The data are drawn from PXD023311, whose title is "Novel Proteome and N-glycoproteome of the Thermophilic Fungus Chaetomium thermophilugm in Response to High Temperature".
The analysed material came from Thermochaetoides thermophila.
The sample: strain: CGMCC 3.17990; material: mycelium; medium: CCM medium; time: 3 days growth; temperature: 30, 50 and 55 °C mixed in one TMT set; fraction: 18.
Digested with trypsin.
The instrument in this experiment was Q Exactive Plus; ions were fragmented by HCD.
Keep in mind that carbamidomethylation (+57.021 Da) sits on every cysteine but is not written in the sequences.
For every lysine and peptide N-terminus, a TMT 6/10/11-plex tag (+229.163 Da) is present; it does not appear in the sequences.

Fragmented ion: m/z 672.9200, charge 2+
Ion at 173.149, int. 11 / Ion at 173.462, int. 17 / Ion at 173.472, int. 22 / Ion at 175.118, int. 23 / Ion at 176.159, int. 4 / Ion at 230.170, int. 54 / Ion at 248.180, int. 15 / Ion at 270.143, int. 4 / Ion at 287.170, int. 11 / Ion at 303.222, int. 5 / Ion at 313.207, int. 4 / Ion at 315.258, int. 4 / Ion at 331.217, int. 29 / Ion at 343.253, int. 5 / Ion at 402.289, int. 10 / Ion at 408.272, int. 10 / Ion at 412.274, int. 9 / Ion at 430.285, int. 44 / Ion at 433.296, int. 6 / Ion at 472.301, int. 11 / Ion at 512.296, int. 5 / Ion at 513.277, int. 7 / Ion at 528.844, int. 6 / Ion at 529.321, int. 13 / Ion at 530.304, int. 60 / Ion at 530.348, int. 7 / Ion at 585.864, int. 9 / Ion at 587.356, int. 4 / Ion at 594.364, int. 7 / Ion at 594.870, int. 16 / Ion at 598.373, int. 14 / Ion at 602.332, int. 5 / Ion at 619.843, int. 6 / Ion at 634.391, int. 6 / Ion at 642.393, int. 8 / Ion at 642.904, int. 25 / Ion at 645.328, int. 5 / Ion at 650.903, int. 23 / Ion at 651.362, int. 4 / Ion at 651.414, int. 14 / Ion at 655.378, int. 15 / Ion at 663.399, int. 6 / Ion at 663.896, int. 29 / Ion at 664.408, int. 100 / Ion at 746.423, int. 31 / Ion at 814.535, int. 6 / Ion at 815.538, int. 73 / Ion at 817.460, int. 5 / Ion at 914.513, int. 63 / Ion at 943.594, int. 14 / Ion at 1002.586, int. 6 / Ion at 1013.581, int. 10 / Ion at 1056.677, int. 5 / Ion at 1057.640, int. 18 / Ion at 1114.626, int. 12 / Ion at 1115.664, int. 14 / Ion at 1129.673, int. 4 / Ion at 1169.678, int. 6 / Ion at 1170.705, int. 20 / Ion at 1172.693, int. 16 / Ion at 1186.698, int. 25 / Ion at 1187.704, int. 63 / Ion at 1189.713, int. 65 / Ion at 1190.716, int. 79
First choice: LKDQINR (almost certain, 99%)
Mass error: -2.7 ppm; Share of listed intensity explained: 31%; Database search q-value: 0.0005; Observed mass: 1343.825 Da
Ion assignments: 175.118 y1, 530.304 y4, 645.328 y5, 1002.586 y6, 343.253 b1, 815.538 b3, 943.594 b4, 472.301 b4^2, 1056.677 b5, 528.844 b5^2, 585.864 b6^2, 512.296 y4-18, 513.277 y4-17, 315.258 a1, 664.408 precursor-17^2, 230.170 intact tag